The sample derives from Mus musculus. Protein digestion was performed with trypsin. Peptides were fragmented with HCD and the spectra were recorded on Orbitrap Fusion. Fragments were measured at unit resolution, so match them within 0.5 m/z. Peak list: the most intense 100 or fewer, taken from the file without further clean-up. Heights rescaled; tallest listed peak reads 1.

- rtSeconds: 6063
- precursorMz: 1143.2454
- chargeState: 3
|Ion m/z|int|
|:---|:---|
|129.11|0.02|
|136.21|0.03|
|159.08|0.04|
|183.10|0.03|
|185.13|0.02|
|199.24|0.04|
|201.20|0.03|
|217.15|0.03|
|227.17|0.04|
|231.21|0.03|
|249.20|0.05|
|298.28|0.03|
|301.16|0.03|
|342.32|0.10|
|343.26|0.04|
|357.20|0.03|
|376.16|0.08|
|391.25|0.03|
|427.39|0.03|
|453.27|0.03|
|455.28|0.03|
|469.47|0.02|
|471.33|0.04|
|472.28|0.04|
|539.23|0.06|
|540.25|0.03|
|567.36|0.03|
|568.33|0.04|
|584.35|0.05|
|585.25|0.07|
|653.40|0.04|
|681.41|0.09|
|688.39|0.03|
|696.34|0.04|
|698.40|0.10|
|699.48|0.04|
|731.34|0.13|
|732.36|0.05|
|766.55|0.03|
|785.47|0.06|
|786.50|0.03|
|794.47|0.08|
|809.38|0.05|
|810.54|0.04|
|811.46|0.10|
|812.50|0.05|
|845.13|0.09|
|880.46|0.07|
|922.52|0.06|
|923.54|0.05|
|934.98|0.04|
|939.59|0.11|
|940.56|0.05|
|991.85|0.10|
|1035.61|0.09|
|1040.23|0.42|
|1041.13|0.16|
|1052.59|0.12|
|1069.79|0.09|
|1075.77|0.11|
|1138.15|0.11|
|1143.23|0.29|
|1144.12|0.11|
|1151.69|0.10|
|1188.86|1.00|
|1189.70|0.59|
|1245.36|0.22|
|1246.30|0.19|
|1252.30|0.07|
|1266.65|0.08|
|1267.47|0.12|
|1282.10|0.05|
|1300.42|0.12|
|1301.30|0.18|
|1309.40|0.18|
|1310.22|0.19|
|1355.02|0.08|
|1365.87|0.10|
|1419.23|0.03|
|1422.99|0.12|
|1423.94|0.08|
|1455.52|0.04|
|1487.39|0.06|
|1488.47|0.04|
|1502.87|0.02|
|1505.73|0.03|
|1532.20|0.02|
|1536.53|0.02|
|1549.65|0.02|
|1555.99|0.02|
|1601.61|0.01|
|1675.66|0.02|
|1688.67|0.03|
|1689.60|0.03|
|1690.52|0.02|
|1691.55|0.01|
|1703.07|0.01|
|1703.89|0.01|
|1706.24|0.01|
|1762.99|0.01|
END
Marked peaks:
y3 376.16
y4 539.23
y6 785.47
y14 1688.67
y14^2 845.13
y18^2 1040.23
y19^2 1075.77
y21^2 1188.86
y22^2 1245.36
y23^2 1309.40
y24^2 1365.87
y25^2 1422.99
y26^2 1487.39
b2 227.17
b3 342.32
b4 455.28
b5 584.35
b6 698.40
b7 811.46
b8 939.59
b9 1052.59
b6-NH3 681.41
b7-NH3 794.47
b8-NH3 922.52
b9-NH3 1035.61
a2 199.24
y26^3 or y17^2 991.85
imm. Y 136.21
b6+i 699.48
y6+i 786.50
b7+i 812.50
b8+i 940.56
y14+i 1689.60
Proposed peptide: LLDLENIQIPEAPPPVPKEPSSYDFVYHYG
Estimated probability: 99%
Modifications: none
Formula: C161H235N35O48
Theoretical neutral mass: 3426.7024 Da
Error: +3.5 ppm
Neutral mass: 3426.714 Da
Order taken from the database: P10-E11, P13-V16, P17-D24, F25-V26, H28-G30